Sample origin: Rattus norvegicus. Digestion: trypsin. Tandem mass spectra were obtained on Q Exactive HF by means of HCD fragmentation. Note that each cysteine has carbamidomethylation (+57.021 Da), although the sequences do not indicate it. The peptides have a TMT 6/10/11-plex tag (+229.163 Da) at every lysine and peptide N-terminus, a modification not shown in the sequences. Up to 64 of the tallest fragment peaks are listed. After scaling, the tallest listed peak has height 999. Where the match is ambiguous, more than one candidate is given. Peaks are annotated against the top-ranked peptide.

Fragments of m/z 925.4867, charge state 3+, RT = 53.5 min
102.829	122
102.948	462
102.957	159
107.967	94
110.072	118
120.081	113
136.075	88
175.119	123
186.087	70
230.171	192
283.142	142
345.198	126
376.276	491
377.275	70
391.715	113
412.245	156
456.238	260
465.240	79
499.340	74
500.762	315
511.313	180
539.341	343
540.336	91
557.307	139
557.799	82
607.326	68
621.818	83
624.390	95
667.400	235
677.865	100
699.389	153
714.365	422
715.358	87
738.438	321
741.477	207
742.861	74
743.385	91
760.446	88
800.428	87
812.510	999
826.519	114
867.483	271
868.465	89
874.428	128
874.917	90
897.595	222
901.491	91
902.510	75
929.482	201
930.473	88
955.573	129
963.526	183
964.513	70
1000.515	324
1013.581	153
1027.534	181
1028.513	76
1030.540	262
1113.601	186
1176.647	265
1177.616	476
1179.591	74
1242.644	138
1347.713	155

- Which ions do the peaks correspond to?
  imm F at 120.081, imm Y at 136.075, intact tag at 230.171, b1 at 345.198, y1 at 376.276, y2 at 539.341, y3 at 667.400, b5 at 699.389, y4 at 738.438, b6 at 800.428, y5 at 867.483, b7 at 929.482, b8 at 1000.515, y6 at 1030.540, b9 at 1113.601, y7 at 1177.616, b10 at 1242.644, y9 at 1347.713

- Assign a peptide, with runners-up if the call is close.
  1) N[Deamidated]GPSLTEALENAGIFYEAQYK (almost certain, 99%)